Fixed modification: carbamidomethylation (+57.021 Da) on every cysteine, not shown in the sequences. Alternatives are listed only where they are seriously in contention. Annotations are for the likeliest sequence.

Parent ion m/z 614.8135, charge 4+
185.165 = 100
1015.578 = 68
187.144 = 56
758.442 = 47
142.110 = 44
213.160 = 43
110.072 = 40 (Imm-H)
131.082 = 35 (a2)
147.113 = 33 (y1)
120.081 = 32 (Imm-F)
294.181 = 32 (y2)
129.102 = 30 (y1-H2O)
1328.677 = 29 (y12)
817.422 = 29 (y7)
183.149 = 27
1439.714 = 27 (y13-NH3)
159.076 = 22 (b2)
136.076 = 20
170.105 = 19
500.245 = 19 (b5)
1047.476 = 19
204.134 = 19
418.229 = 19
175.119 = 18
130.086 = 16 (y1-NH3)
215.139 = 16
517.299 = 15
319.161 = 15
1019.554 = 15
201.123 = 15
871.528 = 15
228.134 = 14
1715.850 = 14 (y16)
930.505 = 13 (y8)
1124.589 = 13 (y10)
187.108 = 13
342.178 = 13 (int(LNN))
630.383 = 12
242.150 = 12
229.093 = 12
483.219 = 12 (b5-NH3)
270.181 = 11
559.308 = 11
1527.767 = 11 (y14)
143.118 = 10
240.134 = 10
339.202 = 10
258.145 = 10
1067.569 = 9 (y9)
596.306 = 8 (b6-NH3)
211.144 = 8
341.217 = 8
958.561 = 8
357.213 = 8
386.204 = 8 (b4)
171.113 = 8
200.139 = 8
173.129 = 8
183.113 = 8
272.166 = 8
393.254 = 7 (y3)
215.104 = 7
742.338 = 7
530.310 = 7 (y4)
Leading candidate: SALNNLQSTAQGFGHISAEHVFK
Confidence in the match: confident, 99%
Alternatives: nothing close
Error: +0.2 ppm; Explained intensity: 36%; Bonds covered: 14 of 22; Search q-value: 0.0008

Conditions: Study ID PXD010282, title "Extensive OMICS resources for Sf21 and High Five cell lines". Organisms in this study: Spodoptera frugiperda and Trichoplusia ni. Sample details: strain: Sf21; material: cells; extract: tryptic peptides, high pH reversed-phase prefractionated; method: MaxQuant Andromeda peak list, HCD FTMS. Proteolytic enzyme: trypsin. Note that fragments of known charge are reported as if singly charged.